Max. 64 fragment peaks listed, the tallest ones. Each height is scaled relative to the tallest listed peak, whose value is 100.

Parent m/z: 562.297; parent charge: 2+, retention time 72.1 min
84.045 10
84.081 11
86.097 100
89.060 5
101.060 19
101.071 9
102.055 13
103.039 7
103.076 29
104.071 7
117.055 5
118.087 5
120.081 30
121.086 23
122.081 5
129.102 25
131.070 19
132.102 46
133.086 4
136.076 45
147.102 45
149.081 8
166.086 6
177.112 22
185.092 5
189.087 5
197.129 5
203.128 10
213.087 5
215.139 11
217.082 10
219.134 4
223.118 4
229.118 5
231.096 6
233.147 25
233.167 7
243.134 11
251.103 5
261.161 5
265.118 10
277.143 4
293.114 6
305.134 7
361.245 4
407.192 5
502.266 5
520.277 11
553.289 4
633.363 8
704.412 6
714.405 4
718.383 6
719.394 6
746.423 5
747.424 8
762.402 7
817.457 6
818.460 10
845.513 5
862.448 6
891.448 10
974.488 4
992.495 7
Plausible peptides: {"YDKILEETL": "99%"}
PTMs: none; Formula: C51H82N10O18; Monoisotopic mass: 1122.5809 Da; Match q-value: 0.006; Protein: Dihydroxyacetone phosphate acyltransferase (GNPAT, O15228); Taxon: Homo sapiens
Interpreted peaks:
84.045 10 immonium E-H2O
84.081 11 immonium K-NH3
86.097 100 immonium L/I
89.060 5 unknown
101.060 19 unknown
101.071 9 unknown
102.055 13 immonium E
103.039 7 unknown
103.076 29 unknown
104.071 7 unknown
117.055 5 unknown
118.087 5 unknown
120.081 30 unknown
121.086 23 unknown
122.081 5 unknown
129.102 25 unknown
131.070 19 unknown
132.102 46 y1
133.086 4 unknown
136.076 45 immonium Y
147.102 45 unknown
149.081 8 unknown
166.086 6 unknown
177.112 22 unknown
185.092 5 unknown
189.087 5 unknown
197.129 5 unknown
203.128 10 unknown
213.087 5 unknown
215.139 11 y2-H2O
217.082 10 unknown
219.134 4 unknown
223.118 4 unknown
229.118 5 unknown
231.096 6 unknown
233.147 25 y2
233.167 7 unknown
243.134 11 unknown
251.103 5 a2
261.161 5 unknown
265.118 10 unknown
277.143 4 unknown
293.114 6 unknown
305.134 7 unknown
361.245 4 unknown
407.192 5 b3
502.266 5 b4-H2O
520.277 11 b4
553.289 4 prec-H2O²⁺
633.363 8 b5
704.412 6 unknown
714.405 4 unknown
718.383 6 unknown
719.394 6 unknown
746.423 5 unknown
747.424 8 unknown
762.402 7 b6
817.457 6 unknown
818.460 10 unknown
845.513 5 unknown
862.448 6 unknown
891.448 10 b7
974.488 4 b8-H2O
992.495 7 b8

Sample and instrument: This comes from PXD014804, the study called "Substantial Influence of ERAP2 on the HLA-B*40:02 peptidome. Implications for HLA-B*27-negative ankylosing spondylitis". This one is from Homo sapiens. The sample: strain: HMy2.C1R transfected with HLA-B*40:02; material: B lymphoblastoid cells; extract: HLA class I-bound peptides (W6/32 immunoaffinity, acid elution). Peptides analyzed as is, no protease digest. Recorded with HCD fragmentation (instrument: Q Exactive).